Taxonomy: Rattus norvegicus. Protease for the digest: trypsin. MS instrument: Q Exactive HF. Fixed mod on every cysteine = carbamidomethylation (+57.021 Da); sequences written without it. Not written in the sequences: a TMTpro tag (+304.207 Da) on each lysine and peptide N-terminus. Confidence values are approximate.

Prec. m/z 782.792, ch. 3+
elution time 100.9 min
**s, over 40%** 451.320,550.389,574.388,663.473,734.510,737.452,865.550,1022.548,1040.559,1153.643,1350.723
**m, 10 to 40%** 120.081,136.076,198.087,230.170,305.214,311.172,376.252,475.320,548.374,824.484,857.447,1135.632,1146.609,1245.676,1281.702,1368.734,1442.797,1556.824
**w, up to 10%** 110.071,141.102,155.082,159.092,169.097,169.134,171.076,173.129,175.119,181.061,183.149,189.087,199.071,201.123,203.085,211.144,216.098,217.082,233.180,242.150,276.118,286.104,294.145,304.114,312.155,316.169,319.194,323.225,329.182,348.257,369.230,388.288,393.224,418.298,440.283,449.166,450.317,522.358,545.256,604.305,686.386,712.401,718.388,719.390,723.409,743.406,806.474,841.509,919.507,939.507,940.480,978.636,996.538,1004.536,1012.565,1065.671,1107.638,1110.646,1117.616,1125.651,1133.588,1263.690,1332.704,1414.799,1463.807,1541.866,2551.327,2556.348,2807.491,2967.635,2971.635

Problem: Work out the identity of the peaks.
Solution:
  550.39 y2
  451.32 y1
  1040.56 b7
  574.39 b3
  737.45 b4
  1022.55 b7-H2O
  1350.72 b10-H2O
  1153.64 b8
  663.47 y3
  734.51 y4
  865.55 y5
  824.48 b5
  1135.63 b8-H2O
  1368.73 b10
  136.08 immonium Y
  475.32 b2
  311.17 int IQS-H2O
  198.09 int QS-H2O
  1281.70 b9
  376.25 b1
  305.21 intact tag
  939.51 b6
  242.15 int IQ
  1463.81 b11-H2O
  348.26 a1
  1012.57 a7
  1263.69 b9-H2O
  806.47 b5-H2O
  329.18 int IQS
  216.10 int QS
  1065.67 y7
  978.64 y6
  201.12 int SI
  203.09 int MA
  286.10 int SN[+0.9840]T-H2O
  199.07 int N[+0.9840]T-H2O
  316.17 int IMA
  173.13 int SI-CO
  189.09 int N[+0.9840]T-CO
  304.11 int SN[+0.9840]T
  1125.65 a8
  217.08 int N[+0.9840]T

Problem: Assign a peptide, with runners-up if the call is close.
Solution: AVVYSN[+0.9840]TIQSIMAIVK
Match probability: 99%

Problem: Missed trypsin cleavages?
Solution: No site was missed.

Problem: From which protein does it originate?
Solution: Guanine nucleotide-binding protein G(i) subunit alpha-2 (Gnai2, P04897), residues 71 to 86.